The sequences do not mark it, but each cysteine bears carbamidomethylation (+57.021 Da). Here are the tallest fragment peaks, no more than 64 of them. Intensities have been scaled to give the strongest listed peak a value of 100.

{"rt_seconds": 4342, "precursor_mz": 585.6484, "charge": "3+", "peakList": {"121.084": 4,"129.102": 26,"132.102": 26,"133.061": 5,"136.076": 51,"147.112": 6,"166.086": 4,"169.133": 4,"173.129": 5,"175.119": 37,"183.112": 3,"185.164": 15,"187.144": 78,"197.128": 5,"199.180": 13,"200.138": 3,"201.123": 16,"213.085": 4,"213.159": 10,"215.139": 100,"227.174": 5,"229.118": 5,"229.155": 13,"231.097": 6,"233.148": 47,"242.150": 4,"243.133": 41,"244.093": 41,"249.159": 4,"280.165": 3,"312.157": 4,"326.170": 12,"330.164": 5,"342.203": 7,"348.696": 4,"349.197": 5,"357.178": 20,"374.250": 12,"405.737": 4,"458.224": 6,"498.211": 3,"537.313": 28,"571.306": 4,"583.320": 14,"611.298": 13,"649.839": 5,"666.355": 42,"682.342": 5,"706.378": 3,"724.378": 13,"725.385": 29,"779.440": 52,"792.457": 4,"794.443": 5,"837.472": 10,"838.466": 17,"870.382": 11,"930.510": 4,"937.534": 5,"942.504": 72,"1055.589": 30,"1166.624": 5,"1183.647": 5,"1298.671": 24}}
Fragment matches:
y1 +R	175.119
y3 +AK	374.250
y4 +Y	537.313
y5 +E	666.355
y6 +L	779.440
y7 +Y	942.504
y8 +L	1055.589
y9 +Q	1183.647
y10 +D	1298.671
y10^2+	649.839
y11^2+ +I	706.378
b2 +LE	243.133
y9-NH3	1166.624
y9-H2O^2+	583.320
b3-H2O	326.170
b6-H2O	682.342
a2	215.139
internal-AK	200.138
internal-ID-CO	201.123
internal-ET-H2O	213.085
internal-ID	229.118
internal-ET	231.097
internal-QL	242.150
internal-DQ	244.093
internal-TID-H2O	312.157
internal-TID	330.164
internal-IDQ	357.178
internal-TIDQ	458.224
imm. Y	136.076
Proposed peptide: LETIDQLYLEYAKR (99%)
Precursor error: -1.0 ppm | Protein's organism: Homo sapiens | Measured neutral mass: 1753.923 Da

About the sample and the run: Taxonomy: Homo sapiens. Recorded for this sample: clinical group: rheumatoid arthritis; material: CD14+ monocytes; treatment: tocilizumab; time: 4 months; method: LC-MS/MS Q Exactive. Fragmented by HCD.